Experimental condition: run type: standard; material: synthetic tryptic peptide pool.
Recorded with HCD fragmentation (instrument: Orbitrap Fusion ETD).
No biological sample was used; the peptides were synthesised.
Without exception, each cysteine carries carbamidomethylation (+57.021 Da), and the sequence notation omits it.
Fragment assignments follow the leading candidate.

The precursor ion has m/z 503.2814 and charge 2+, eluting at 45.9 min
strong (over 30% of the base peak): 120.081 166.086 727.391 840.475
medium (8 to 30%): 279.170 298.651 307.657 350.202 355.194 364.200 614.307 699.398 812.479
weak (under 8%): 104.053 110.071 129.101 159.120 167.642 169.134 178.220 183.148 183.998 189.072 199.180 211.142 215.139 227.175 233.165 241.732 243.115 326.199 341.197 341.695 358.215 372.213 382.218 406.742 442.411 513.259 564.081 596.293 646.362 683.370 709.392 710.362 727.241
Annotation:
166.086,y1 +F
279.170,y2 +L
382.218,b3 +PRQ
513.259,b4 +M
614.307,b5 +T
307.657,b5++
727.391,b6 +L
364.200,b6++
840.475,b7 +L
596.293,b5-H2O
298.651,b5-H2O++
710.362,b6-NH3
355.194,b6-H2O++
699.398,a6
812.479,a7
199.180,internal LL-CO
215.139,internal TL
227.175,internal LL
104.053,immonium M
120.081,immonium F
Putative IDs:
1. PRQMTLLF (prob. 99%)
PTMs: none; Elemental formula: C46H76N12O11S; Monoisotopic mass: 1004.5477 Da; Share of listed intensity explained: 79%; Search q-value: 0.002; Neutral mass: 1004.548 Da; Order not fixed by the main ion series: P1-Q3